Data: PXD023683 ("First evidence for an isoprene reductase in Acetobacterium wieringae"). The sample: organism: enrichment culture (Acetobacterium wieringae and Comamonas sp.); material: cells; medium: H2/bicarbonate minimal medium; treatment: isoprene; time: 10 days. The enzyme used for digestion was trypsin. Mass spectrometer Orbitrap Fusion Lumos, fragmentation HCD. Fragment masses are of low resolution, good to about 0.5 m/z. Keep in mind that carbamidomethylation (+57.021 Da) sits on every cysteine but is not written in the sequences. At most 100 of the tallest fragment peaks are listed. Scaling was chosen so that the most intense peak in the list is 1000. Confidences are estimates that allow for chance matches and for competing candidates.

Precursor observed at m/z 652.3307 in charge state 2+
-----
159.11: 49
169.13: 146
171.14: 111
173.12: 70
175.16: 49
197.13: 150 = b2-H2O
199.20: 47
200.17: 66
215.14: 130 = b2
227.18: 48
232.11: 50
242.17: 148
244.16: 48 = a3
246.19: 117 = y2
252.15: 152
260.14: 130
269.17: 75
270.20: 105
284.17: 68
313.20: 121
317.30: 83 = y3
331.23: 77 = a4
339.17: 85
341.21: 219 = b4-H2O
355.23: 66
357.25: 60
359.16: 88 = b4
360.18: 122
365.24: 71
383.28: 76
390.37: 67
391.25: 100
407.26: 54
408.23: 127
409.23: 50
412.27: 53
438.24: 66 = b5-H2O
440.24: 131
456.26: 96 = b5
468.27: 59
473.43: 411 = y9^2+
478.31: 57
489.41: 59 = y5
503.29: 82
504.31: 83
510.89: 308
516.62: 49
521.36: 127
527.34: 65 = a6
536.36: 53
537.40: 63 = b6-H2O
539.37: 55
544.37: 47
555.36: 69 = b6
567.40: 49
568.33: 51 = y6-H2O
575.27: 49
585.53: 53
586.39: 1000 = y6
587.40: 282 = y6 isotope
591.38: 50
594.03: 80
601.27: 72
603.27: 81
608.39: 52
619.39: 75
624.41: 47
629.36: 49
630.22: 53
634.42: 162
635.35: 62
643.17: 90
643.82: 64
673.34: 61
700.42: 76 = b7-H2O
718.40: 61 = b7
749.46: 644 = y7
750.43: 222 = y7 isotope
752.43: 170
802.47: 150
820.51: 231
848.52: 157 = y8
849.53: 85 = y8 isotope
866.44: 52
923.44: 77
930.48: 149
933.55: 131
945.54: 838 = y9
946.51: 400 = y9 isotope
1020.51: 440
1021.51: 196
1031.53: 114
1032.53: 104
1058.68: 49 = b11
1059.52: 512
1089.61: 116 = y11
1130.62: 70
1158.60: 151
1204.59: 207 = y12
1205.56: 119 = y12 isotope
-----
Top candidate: VN(deam)GSPVYPGDAVK - 99%
Elemental formula: C58H90N14O20
Monoisotopic mass: 1302.6456 Da
Matched intensity: 46%
Backbone bonds with an ion: 9 of 12
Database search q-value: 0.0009
Measured neutral mass: 1302.647 Da
Stretches of unproven order: G3-S4, G9-D10, V12-K13